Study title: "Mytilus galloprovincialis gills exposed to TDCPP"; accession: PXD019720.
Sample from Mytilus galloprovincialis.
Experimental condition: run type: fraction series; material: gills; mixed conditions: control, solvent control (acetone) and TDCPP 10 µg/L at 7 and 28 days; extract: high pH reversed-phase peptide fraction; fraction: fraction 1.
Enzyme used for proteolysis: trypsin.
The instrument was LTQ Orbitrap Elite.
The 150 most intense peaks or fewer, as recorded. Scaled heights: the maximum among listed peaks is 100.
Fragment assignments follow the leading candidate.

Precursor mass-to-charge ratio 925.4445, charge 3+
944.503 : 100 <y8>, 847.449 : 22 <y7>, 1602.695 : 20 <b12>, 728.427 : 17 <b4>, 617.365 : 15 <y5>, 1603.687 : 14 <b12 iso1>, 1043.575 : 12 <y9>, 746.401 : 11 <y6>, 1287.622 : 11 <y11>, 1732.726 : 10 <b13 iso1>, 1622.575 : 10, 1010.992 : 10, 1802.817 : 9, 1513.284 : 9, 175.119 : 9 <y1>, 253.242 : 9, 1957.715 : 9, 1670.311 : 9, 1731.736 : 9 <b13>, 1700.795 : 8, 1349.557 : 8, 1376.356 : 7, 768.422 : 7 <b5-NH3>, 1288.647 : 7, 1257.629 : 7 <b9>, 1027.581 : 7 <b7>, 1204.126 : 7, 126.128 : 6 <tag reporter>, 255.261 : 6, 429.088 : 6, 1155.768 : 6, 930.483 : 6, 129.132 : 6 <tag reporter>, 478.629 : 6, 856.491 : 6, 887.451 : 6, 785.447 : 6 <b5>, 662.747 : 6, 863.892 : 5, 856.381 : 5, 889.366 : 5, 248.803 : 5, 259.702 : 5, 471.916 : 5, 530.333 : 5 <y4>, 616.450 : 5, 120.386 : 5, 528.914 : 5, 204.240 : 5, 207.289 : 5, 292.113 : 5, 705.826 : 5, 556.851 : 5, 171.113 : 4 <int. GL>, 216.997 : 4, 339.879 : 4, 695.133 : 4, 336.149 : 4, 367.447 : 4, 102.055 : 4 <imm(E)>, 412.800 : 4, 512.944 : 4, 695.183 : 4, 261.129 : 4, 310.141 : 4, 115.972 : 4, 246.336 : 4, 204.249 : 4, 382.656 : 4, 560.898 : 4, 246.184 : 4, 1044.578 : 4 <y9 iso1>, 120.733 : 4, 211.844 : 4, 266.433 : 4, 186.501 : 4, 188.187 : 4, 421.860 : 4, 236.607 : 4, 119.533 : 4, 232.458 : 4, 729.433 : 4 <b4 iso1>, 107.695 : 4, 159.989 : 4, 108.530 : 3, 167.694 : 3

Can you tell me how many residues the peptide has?
22 amino acid residues.

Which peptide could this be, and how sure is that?
[+229.1629]-RINDGLEDDDDDEVPTESLIER
Certainty: 0.99

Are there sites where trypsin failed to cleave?
The peptide has 1, after R1.

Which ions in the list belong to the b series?
b4, b5, b7, b9, b12 and b13.

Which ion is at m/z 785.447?
The ion at m/z 785.447 is b5, corresponding to the first 5 residues (RINDG), charge 1+.